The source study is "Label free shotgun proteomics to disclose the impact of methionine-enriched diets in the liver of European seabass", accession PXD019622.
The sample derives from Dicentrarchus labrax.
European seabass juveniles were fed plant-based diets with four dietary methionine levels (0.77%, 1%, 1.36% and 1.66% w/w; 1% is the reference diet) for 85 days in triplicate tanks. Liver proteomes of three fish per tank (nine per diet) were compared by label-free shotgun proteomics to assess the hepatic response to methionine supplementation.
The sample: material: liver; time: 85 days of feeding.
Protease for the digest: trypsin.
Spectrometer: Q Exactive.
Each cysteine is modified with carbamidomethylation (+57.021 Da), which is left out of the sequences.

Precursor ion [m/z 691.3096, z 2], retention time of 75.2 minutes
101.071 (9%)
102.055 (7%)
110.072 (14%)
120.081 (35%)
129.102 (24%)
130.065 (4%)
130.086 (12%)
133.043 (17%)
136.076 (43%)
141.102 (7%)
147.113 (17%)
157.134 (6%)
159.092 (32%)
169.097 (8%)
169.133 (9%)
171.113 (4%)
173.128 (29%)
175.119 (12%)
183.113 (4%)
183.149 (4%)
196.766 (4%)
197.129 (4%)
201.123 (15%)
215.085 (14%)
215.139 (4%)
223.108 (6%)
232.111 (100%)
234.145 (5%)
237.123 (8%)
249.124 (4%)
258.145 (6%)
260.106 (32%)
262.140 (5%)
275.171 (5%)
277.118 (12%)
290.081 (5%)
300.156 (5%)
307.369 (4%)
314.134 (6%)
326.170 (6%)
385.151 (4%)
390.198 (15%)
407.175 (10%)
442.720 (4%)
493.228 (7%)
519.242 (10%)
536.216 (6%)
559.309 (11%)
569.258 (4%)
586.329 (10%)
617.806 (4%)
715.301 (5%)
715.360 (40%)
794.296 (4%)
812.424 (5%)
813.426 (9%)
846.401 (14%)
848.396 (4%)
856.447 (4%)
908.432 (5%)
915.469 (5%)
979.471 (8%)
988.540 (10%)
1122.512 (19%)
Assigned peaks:
  232.11 a2
  715.36 y6
  120.08 imm F
  260.11 b2
  129.10 y1-H2O
  1122.51 y9
  147.11 y1
  133.04 a1
  390.20 y3
  846.40 y7
  130.09 y1-NH3
  277.12 internal FE
  407.18 b3
  519.24 y4
  169.13 internal PV-CO
  102.06 imm E
  326.17 internal PVE
  258.15 y2-H2O
  536.22 b4
  569.26 internal PVENE
  197.13 internal PV
  249.12 internal FE-CO
Shortlist:
- CVFEMPVENEK, probability 0.99
Theoretical neutral mass: 1380.6054 Da | Mass error: -0.5 ppm | Explained intensity: 53% | Backbone bonds with an ion: 7 of 10 | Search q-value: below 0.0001 | Source protein: VAMP associated protein B and C (VAPB, E6ZF23) | Organism: Dicentrarchus labrax